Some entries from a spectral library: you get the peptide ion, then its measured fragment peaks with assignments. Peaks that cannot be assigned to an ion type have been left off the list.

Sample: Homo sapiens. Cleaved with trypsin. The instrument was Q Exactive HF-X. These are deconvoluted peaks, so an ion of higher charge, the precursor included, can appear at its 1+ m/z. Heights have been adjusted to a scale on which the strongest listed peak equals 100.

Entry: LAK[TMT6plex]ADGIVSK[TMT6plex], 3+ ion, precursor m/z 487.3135
157.1340/12 <a2>
185.1290/7 <b2>
230.1710/100 <intact tag>
244.0935/5 <int ADG>
376.2767/31 <y1>
463.3090/79 <y2>
500.3405/6 <int AK[TMT6plex]A>
542.3879/19 <b3>
544.3306/11 <int K[TMT6plex]AD>
562.3778/58 <y3>
601.3525/8 <int K[TMT6plex]ADG>
615.3674/11 <int AK[TMT6plex]AD>
728.4529/9 <b5>
732.4832/6 <y5>
757.4788/11 <a6>
785.4744/17 <b6>
1275.8082/4 <y8>
ID confidence: confident